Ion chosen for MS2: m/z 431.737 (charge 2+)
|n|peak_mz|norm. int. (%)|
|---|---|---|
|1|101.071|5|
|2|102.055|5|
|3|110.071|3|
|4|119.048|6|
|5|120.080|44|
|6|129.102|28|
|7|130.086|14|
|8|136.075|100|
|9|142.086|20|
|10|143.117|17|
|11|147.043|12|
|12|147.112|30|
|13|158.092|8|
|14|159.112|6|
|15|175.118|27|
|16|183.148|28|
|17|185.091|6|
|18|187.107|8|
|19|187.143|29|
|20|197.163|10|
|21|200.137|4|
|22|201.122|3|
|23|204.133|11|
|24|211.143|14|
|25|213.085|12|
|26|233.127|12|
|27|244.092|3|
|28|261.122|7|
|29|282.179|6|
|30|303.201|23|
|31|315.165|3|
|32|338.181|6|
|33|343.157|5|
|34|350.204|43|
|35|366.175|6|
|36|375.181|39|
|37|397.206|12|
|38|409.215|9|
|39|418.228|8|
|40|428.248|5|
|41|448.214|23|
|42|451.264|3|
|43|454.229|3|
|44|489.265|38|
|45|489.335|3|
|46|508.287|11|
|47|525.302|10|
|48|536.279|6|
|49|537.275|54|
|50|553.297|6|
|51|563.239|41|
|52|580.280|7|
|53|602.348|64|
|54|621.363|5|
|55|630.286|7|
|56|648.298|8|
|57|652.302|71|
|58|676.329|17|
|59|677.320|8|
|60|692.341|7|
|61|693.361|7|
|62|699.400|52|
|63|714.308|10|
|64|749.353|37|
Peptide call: YPLADGVK - near certain
Share of listed intensity explained: 40% | Residues whose order the peaks leave open: G6-V7
Marked peaks: 147.112 = y1, 303.201 = y3, 418.228 = y4, 489.265 = y5, 602.348 = y6, 699.400 = y7, 350.204 = y7 2+, 261.122 = b2, 129.102 = y1-H2O, 130.086 = y1-NH3, 233.127 = a2, 244.092 = internal ADG, 282.179 = internal PLA, 343.157 = internal ADGV, 397.206 = internal PLAD, 454.229 = internal PLADG, 553.297 = internal PLADGV, 136.075 = imm Y

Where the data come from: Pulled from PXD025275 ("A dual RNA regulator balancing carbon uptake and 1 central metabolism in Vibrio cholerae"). The sample was sourced from Vibrio cholerae O1 biovar El Tor str. N16961. Sample conditions: material: cell lysate immunoprecipitate; genotype: wild type with SPA-tagged vcdP over-expression plasmid; treatment: anti-FLAG pull-down; medium: LB; time: mid-log phase. The peptides come from proteins digested with trypsin. Precursors were fragmented using HCD; instrument: Q Exactive Plus.